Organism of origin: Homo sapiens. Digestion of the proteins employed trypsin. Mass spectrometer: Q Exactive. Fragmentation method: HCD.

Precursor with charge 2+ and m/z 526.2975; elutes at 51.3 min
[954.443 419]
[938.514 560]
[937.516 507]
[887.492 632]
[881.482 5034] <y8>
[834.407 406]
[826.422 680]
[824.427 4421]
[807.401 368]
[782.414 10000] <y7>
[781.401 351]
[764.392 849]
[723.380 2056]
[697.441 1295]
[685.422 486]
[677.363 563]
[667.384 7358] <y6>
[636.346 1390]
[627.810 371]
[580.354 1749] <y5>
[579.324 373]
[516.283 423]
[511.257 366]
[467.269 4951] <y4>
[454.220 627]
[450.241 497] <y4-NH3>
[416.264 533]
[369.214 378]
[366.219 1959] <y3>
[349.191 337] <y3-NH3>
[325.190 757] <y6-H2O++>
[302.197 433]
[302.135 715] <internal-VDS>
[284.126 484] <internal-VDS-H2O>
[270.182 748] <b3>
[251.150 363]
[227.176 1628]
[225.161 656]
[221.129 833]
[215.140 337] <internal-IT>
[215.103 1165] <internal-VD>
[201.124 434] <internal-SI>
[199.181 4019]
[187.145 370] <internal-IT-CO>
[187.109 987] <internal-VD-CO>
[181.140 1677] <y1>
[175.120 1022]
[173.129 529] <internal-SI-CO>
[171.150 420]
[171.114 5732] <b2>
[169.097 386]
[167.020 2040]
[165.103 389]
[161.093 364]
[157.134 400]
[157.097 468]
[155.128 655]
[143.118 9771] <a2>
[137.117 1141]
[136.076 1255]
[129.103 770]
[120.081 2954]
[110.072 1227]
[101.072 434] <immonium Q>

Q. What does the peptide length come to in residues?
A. 10 residues long.

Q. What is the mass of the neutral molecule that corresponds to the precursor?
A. From (m/z − 1.00728) × 2 we get 1050.580 Da.

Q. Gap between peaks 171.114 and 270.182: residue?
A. For a gap of 99.068, the match is valine (V), with residue mass 99.068.

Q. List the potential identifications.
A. GIVDSITGQR(+6) (0.99)

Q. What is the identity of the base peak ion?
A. The peak at m/z 782.414 is y7: the last 7 residues (DSITGQR), charge 1+.